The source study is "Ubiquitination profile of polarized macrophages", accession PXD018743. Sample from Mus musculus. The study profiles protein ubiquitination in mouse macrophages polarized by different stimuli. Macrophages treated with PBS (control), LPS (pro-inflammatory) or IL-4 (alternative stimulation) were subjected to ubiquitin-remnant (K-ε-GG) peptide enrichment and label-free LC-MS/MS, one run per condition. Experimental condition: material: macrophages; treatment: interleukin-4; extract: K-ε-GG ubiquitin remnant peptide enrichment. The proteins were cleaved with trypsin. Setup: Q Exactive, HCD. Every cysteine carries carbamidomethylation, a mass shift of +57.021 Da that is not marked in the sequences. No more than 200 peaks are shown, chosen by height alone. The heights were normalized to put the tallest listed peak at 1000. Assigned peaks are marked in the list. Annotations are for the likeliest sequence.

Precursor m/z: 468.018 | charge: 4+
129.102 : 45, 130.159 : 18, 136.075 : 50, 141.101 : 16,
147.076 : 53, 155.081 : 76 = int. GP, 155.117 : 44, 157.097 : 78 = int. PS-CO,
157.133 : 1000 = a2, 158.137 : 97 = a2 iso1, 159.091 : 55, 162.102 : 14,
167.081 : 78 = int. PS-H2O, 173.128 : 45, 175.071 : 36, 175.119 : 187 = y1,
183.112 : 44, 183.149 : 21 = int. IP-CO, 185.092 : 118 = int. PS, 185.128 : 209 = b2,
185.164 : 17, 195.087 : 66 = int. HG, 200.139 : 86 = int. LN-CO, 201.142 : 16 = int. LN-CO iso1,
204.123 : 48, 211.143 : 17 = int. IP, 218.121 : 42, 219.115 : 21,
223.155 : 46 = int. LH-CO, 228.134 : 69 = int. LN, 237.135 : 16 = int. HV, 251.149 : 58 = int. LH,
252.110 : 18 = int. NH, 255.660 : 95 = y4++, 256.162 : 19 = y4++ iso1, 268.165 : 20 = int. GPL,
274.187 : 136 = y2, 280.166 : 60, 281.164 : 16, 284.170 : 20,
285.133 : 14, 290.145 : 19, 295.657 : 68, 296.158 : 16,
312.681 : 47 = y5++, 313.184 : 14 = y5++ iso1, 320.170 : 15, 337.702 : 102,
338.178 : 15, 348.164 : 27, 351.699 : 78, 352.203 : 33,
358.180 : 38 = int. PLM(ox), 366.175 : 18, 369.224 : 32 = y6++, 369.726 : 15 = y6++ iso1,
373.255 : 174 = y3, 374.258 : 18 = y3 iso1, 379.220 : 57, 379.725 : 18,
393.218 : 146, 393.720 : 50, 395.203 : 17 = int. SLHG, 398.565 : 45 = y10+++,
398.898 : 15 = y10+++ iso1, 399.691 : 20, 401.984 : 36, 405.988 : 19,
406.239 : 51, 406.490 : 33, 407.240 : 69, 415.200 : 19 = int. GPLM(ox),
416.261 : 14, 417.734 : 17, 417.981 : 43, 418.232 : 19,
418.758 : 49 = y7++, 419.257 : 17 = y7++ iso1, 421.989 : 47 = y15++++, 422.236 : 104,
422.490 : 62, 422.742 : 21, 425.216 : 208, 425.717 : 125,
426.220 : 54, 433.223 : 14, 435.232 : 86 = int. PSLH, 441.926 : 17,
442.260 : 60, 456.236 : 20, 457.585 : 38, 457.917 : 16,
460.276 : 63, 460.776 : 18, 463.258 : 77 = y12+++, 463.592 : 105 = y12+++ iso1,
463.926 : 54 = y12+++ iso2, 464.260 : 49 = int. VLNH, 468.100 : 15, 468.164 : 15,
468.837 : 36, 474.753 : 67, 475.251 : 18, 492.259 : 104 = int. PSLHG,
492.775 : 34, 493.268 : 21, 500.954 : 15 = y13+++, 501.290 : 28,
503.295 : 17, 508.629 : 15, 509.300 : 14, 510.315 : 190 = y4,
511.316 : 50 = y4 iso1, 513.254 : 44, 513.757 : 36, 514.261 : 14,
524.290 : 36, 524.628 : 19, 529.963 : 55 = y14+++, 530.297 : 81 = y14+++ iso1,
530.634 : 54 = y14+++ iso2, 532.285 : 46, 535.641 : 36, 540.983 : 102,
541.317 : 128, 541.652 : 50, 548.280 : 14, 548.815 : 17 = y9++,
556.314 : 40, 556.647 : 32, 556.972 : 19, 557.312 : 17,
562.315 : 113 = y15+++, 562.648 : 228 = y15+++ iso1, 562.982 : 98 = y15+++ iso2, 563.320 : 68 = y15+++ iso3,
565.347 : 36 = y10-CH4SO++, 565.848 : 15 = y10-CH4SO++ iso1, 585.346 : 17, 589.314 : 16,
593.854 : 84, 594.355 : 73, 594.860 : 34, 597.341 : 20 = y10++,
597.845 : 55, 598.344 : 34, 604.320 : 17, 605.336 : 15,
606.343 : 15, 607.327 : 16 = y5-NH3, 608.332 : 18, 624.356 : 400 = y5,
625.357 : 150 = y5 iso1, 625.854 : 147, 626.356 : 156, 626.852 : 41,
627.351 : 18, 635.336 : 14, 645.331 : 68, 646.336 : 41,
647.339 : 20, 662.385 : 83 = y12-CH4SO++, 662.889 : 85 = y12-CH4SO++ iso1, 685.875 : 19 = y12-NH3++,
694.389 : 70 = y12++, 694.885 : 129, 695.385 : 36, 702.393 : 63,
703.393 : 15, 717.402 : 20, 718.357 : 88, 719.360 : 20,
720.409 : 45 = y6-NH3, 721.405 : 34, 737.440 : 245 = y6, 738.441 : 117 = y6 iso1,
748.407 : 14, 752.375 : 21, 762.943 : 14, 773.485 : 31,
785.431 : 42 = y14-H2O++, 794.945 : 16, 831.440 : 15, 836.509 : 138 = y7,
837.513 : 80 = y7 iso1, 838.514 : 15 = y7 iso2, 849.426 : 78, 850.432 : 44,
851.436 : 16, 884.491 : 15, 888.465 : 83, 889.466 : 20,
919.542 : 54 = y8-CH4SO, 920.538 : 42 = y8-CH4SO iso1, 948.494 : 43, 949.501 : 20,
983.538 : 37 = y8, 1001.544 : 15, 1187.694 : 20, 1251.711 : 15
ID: AIPSLHGPLM(ox)VLNHVVR
ID confidence: 99%
Other candidates: none in contention
Formula: C84H141N25O21S | Calculated monoisotopic mass: 1868.0455 Da | Cleavages seen: 14 of 16 | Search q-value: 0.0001 | Protein's organism: Mus musculus | Precursor neutral mass: 1868.043 Da | Order taken from the database: A1-I2, H6-G7